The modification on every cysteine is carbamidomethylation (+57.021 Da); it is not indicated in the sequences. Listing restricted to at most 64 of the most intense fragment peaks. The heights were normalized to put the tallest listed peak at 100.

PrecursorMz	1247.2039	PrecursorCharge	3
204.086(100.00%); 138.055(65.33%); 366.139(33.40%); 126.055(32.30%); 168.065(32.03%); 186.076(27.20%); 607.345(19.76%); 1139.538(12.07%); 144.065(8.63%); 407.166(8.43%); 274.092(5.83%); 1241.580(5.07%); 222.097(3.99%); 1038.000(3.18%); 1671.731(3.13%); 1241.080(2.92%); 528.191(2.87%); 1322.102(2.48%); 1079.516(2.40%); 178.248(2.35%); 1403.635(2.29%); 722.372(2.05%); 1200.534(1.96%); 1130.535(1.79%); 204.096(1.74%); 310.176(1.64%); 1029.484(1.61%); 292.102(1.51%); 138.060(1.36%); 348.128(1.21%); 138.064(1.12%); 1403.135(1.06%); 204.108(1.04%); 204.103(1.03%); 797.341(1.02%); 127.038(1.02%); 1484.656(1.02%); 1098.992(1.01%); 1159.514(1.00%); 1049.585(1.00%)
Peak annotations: 310.176 = y2 +YK, 607.345 = y5 +PSL, 722.372 = y6 +D, 1049.585 = y9 +TLL, 797.341 = b5, 138.055 = ox HexNAc fragment, 144.065 = ox HexNAc fragment, 168.065 = ox HexNAc-2H2O, 186.076 = ox HexNAc-H2O, 204.086 = ox HexNAc, 366.139 = ox HexHexNAc, 528.191 = ox Hex2HexNAc, 1038.000 = Y0^2, 1139.538 = Y1^2, 1241.080 = Y2^2, 1322.102 = Y3^2, 1403.135 = Y4^2, 1241.580 = Y2^2 M+1, 1403.635 = Y4^2 M+1
Candidate sequences:
1. YFWYHNDTLLDPSLYK with an N-glycan of about 1664 Da, composition not settled, taking the precursor as the M+1 isotope peak | 90%
Measured neutral mass: 3738.590 Da

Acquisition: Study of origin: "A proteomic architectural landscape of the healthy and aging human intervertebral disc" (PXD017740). Derived from Homo sapiens. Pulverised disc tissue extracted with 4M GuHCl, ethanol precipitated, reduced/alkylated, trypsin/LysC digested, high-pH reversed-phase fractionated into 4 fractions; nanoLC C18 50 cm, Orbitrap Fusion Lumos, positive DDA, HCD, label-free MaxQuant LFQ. Recorded for this sample: material: intervertebral disc; extract: 4M guanidine hydrochloride extract, tryptic peptides; fraction: high pH reversed-phase fraction 2. Proteins were cut into peptides with trypsin. Which instrument and fragmentation? Orbitrap Fusion Lumos and HCD.